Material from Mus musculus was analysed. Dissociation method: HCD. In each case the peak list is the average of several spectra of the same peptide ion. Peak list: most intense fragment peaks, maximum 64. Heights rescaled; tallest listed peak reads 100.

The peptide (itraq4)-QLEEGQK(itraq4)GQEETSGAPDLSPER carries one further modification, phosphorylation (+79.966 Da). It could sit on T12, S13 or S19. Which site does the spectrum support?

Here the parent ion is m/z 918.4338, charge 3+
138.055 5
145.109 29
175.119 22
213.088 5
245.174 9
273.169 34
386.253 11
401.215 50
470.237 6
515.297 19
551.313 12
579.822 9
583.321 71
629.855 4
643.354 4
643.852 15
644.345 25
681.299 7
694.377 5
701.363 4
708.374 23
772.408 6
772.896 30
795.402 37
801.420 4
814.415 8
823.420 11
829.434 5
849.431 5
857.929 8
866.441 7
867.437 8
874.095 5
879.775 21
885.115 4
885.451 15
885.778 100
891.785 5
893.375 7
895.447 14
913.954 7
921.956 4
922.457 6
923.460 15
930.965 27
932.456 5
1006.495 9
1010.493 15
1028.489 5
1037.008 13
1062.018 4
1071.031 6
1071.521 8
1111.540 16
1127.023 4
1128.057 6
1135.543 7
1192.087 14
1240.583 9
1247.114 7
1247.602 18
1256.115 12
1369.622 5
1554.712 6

The ion evidence from b(14)^2+ at 895.447, b(15)^2+ at 930.965 and b(17)^2+ at 1037.008 matches a modified S19 and not a modification on S13. Evidence: b(14)^2+ at 895.447, b(15)^2+ at 930.965 and b(17)^2+ at 1037.008. Fits S19. Does not fit T12. (itraq4)-QLEEGQK(itraq4)GQEETSGAPDLS(ph)PER, modified at S19.

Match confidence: near certain, 99%
Identified fragments: 885.778 p-H3PO4^3+, 583.321 y(5)-H3PO4, 401.215 y(3), 795.402 y(7)-H3PO4, 273.169 b(1), 772.896 b(11)^2+, 145.109 intact tag, 930.965 b(15)^2+, 644.345 b(4), 708.374 b(10)^2+, 175.119 y(1), 515.297 b(3), 1111.540 y(11)-H3PO4, 923.460 y(9)-H3PO4, 1010.493 y(10)-H3PO4, 643.852 b(9)^2+, 1192.087 y(21)-H3PO4^2+, 895.447 b(14)^2+, 1037.008 b(17)^2+, 551.313 b(7)^2+, 823.420 b(12)^2+, 386.253 b(2), 1006.495 y(18)-H3PO4^2+, 1240.583 y(12)-H3PO4, 245.174 a(1), 579.822 b(8)^2+, 857.929 b(13)-H2O^2+, 814.415 b(12)-H2O^2+, 681.299 y(5), 913.954 y(16)-H3PO4^2+, 1135.543 y(20)-H3PO4^2+, 866.441 y(8)-H3PO4, 893.375 y(7), 1554.712 y(15)-H3PO4, 470.237 y(4)-H3PO4, 1128.057 b(19)-H3PO4^2+, 922.457 b(15)-NH3^2+, 1369.622 y(13)-H3PO4, 213.088 internal-PD, 1028.489 b(17)-NH3^2+, 701.363 b(5), 921.956 b(15)-H2O^2+